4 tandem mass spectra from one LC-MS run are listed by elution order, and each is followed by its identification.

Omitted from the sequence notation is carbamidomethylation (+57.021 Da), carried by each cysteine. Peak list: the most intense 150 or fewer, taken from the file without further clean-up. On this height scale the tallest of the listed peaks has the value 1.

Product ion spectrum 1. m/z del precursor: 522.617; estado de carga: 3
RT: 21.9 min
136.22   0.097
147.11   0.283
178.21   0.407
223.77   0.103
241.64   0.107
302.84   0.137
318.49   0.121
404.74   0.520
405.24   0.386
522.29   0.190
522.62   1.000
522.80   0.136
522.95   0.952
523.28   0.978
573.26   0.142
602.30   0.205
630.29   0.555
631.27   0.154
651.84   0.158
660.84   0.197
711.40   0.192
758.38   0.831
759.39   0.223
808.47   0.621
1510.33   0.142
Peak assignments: y1 +K = 147.11; y8 = 808.47; y8++ = 404.74; b5 = 573.26; b6 +G = 630.29; b7 +K = 758.38; b13++ = 660.84; b13-H2O++ = 651.84; parent+++ = 522.62; y8++ iso1 = 405.24; parent+++ iso1 = 522.95; parent+++ iso2 = 523.28; b7 iso1 = 759.39
Peptide candidates:
#1 AREESGKPGAHVTVK, fairly confident, 90%
Modified residues: none | Explained intensity: 77% | Order not shown by the fragments: A1-S5, P8-T13

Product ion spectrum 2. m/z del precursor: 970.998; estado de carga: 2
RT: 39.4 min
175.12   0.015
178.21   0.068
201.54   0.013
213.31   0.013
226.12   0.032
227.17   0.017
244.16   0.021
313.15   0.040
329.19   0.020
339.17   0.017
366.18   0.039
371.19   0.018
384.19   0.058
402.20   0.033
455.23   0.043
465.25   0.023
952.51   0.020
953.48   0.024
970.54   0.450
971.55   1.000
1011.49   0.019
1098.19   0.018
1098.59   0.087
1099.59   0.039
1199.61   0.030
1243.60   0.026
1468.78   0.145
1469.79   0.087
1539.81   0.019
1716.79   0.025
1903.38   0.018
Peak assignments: y2 +PK = 244.16; y11 = 1098.59; y12 +T = 1199.61; y15 +PTA = 1468.78; y16 +A = 1539.81; b5 = 402.20; b12 = 1011.49; b4-H2O = 313.15; b5-H2O = 384.19; b6-H2O = 455.23; internal PTAT = 371.19; y11 iso1 = 1099.59; y15 iso1 = 1469.79
Peptide candidates:
#1 SAATAAPTATPAAQESGTIPK, fairly confident, 90%
Modified residues: none | Explained intensity: 26% | Order not shown by the fragments: S1-A5, P7-A9, P11-A12, A13-I19, P20-K21

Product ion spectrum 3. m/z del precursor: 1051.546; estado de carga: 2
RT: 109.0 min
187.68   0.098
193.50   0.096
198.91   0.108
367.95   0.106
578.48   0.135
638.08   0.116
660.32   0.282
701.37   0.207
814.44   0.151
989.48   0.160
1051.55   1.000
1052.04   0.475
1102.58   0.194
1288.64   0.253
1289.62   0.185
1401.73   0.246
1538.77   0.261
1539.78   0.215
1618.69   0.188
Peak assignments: y5 = 660.32; y8 +LTD = 989.48; y9 +L = 1102.58; y11 +AD = 1288.64; y12 +L = 1401.73; y13 +H = 1538.77; b6 = 701.37; b7 +L = 814.44; parent++ = 1051.55; y13 iso1 = 1539.78
Peptide candidates:
#1 AEIIHHLADLLTDQRDEI, fairly confident, 90%
Modified residues: none | Explained intensity: 66% | Order not shown by the fragments: A1-H5, A8-D9, L11-D13, Q14-I18

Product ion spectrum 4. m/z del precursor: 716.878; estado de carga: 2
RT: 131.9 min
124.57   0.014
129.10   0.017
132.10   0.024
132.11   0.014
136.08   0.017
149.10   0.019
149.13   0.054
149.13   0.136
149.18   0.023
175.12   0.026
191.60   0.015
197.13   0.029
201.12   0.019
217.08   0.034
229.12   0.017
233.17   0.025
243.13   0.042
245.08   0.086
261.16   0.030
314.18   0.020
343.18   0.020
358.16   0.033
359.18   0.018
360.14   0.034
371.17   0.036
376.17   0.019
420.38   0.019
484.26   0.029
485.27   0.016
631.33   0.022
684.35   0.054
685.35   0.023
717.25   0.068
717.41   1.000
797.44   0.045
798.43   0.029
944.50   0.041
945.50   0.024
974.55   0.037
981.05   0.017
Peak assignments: y1 +I = 132.10; y3 +DE = 376.17; b3 +KNA = 314.18; b6 +PCI = 684.35; b7 +L = 797.44; b8 +F = 944.50; y2-H2O = 243.13; y3-H2O = 358.16; internal PCI = 371.17; internal PCIL = 484.26; internal PCILF = 631.33; b6 iso1 = 685.35; b8 iso1 = 945.50
Peptide candidates:
#1 KNAPCILFIDEI, confident, 99%
Modified residues: only the fixed ones | Explained intensity: 18% | Order not shown by the fragments: K1-A3, P4-I6, D10-E11

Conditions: Organism of origin: Homo sapiens. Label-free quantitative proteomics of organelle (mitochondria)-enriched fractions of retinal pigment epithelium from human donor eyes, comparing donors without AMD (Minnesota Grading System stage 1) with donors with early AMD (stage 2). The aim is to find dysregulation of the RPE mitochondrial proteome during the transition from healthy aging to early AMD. Experimental condition: material: retinal pigment epithelium, organelle-enriched fraction; clinical group: early AMD (Minnesota Grading System stage 2). The proteins underwent trypsin digestion. The instrument in this experiment was Orbitrap Fusion Lumos.